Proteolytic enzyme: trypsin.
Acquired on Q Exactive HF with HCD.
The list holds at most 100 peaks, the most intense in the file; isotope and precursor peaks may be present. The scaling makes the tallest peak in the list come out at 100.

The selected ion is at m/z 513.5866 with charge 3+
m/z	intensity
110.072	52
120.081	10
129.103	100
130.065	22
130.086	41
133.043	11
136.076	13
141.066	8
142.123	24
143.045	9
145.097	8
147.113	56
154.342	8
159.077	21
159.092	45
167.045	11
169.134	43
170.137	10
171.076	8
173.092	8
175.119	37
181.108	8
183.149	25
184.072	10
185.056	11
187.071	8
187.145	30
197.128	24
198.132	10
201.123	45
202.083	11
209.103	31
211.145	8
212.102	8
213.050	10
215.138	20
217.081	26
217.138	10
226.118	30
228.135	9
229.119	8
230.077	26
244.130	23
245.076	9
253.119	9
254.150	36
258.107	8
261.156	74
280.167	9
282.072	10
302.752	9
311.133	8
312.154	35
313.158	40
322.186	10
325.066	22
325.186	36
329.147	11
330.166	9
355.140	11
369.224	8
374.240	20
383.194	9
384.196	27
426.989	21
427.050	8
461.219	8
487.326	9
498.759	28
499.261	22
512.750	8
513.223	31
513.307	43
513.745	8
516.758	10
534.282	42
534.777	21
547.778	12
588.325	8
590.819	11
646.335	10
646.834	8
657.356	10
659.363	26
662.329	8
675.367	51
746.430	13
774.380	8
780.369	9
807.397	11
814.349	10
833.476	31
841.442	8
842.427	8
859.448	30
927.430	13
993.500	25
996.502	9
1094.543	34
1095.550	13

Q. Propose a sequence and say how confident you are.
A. NDEIAHQDELINK 99%

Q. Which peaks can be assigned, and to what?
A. 110.072 = imm H | 129.103 = y1-H2O | 130.086 = y1-NH3 | 147.113 = y1 | 202.083 = a2 | 213.050 = b2-NH3 | 230.077 = b2 | 244.130 = y2-NH3 | 261.156 = y2 | 322.186 = int IAH | 374.240 = y3 | 487.326 = y4 | 498.759 = y8^2 | 499.261 = y8^2 iso1 | 534.282 = y9^2 | 590.819 = y10^2 | 646.335 = y11-H2O^2 | 646.834 = y11-H2O^2 iso1 | 841.442 = y7-H2O | 842.427 = y7-NH3 | 859.448 = y7 | 996.502 = y8

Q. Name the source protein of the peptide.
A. Myosin heavy chain, muscle (Mhc, P05661), residues 978 to 990 (other genes whose proteins hold it: 2).

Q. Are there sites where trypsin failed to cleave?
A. Zero missed sites.

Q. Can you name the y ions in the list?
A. y1, y2, y3, y4, y7, y8, y9 and y10.